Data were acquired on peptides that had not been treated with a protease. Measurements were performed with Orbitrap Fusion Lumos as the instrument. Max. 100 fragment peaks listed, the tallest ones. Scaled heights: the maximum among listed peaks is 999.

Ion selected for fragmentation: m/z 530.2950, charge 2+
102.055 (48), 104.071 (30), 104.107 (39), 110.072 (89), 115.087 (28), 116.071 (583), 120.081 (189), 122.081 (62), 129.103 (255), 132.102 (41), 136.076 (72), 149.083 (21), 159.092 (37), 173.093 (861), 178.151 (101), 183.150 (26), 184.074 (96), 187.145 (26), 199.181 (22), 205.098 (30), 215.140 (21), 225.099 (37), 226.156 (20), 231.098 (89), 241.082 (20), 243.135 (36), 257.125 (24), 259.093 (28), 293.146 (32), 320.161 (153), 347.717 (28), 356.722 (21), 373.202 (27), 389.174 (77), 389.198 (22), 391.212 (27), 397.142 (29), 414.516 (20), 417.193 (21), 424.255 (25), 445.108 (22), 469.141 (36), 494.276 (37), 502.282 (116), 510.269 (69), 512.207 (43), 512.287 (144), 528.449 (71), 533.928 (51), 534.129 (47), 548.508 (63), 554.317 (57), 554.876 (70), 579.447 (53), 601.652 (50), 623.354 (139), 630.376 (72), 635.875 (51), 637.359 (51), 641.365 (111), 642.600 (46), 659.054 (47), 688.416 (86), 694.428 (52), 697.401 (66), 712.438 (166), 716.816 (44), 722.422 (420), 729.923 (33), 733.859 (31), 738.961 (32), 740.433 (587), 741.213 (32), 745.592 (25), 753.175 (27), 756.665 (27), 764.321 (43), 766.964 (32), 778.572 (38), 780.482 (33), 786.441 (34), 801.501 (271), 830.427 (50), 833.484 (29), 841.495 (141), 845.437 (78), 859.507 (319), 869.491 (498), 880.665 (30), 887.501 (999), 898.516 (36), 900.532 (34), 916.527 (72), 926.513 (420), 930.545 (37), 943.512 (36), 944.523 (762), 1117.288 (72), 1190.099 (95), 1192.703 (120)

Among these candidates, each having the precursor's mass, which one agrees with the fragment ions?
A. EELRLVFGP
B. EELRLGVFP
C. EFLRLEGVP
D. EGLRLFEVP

A, sequence EELRLVFGP.

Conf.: 99%
Labelled peaks: 102.06 is a1, 116.07 is y1, 120.08 is immonium F, 173.09 is y2, 205.10 is internal FG, 215.14 is internal EL-CO, 231.10 is a2, 241.08 is b2-H2O, 243.14 is internal EL, 259.09 is b2, 320.16 is y3, 510.27 is b4-H2O, 623.35 is b5-H2O, 641.37 is b5, 688.42 is y6, 712.44 is a6, 722.42 is b6-H2O, 740.43 is b6, 801.50 is y7, 859.51 is a7, 869.49 is b7-H2O, 887.50 is b7, 916.53 is a8, 926.51 is b8-H2O, 930.55 is y8, 944.52 is b8